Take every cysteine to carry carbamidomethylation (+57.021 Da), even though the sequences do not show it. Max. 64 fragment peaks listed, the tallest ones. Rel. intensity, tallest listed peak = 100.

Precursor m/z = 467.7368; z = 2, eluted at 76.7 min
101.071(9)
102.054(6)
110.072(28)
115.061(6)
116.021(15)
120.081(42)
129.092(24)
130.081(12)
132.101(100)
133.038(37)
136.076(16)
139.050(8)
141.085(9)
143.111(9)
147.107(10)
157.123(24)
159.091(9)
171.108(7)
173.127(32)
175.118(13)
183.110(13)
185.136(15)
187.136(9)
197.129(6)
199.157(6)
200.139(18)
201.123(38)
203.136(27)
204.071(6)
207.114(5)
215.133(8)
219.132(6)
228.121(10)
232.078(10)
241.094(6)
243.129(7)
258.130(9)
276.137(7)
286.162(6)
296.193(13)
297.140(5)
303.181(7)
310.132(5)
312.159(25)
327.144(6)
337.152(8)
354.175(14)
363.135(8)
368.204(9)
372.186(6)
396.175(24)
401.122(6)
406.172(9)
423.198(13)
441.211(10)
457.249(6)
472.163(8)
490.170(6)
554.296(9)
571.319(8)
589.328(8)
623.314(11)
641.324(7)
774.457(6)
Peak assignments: 132.101 is y1, 203.136 is y2, 201.123 is b2, 183.110 is b2-18, 296.193 is b3-18, 554.296 is b7-18, 173.127 is a2
What it could be:
1. ISIGGGSCAI	45%
Precursor neutral mass: 933.459 Da

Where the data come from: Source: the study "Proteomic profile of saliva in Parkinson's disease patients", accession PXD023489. Source species: Homo sapiens. Experimental condition: material: saliva. The protein sample was treated with trypsin for digestion. Measurements were performed with Q Exactive as the instrument.